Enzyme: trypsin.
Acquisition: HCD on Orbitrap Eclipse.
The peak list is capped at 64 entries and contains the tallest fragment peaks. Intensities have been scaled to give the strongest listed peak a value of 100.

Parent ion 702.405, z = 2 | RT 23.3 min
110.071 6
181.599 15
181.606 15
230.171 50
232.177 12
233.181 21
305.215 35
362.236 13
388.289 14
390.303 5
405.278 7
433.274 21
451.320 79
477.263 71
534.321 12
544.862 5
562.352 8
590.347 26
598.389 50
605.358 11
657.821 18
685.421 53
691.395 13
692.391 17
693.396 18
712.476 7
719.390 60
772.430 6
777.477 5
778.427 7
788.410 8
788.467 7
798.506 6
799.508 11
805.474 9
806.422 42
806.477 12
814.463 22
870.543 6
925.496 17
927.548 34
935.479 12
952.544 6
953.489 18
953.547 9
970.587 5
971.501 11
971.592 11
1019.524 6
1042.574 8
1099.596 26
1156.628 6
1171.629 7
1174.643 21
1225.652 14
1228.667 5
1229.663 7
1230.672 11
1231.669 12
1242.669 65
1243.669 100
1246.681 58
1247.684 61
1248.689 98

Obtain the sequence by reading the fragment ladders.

The neutral mass calculated from the precursor m/z 702.405 and charge 2+ is 1402.795 Da.

y series, C-terminal end first, starting from the mass of water plus a proton (19.018):
y1 451.320: +432.302 = K(+304.21)
y2 598.389: +147.069 = F
y3 685.421: +87.032 = S
y4 814.463: +129.042 = E
y5 927.548: +113.085 = L/I
y6 1042.574: +115.026 = D
Last y -> MH+ (whole peptide): 361.23 = G with the terminal +304.21

b series (read from the N-terminus; start 1.007, a proton):
b1 362.236: +361.229 = G with the terminal +304.21
b2 477.263: +115.027 = D
b3 590.347: +113.084 = L/I
b4 719.390: +129.043 = E
b5 806.422: +87.032 = S
b6 953.489: +147.067 = F
How far from the last b ion to MH+ minus water? 432.30 = K(+304.21)

The peptide that matches is (tmtpro)-GDLESFK(tmtpro), with a calculated mass of 1402.795 Da. The ladders do not distinguish L from I.

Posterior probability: 0.99
What each peak is: y1 at 451.320, y2 at 598.389, y3 at 685.421, y4 at 814.463, y5 at 927.548, y6 at 1042.574, b1 at 362.236, b2 at 477.263, b3 at 590.347, b4 at 719.390, b5 at 806.422, b6 at 953.489, b5-H2O at 788.410, b6-H2O at 935.479, a3 at 562.352, a4 at 691.395, a5 at 778.427, a6 at 925.496, precursor-H2O(2+) at 693.396, tag ion at 305.215